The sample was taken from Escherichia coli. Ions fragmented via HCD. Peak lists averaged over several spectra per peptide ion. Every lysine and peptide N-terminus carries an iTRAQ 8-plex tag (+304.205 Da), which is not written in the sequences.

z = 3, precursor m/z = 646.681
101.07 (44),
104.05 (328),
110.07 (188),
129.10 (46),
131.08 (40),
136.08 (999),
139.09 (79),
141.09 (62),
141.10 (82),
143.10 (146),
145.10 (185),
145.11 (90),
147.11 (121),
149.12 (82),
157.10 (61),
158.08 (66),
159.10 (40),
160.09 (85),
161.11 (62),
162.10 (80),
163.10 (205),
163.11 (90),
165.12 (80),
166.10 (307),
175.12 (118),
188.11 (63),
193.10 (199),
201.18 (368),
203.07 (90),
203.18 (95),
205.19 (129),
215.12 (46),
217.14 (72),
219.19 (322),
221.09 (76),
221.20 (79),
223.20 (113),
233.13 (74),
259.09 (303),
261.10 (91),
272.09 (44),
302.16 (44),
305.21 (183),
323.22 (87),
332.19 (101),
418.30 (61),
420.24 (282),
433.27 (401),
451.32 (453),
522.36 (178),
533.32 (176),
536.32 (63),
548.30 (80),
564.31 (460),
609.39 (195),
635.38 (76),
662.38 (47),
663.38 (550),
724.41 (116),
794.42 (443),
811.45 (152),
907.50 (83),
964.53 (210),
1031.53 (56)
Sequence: QMVMIGYSDSAK (confidence 0.99)
Explained intensity: 52%; Taxon: Escherichia coli; Order not fixed by the main ion series: none
Assigned peaks:
  451.32 y1
  522.36 y2
  609.39 y3
  724.41 y4
  811.45 y5
  1031.53 y7
  433.27 b1
  564.31 b2
  663.38 b3
  794.42 b4
  907.50 b5
  964.53 b6
  536.32 a2
  635.38 a3
  193.10 internal-GY-28
  203.07 internal-SD
  221.09 internal-GY
  302.16 internal-MIG
  101.07 Imm-Q
  104.05 Imm-M
  136.08 Imm-Y
  305.21 cleaved tag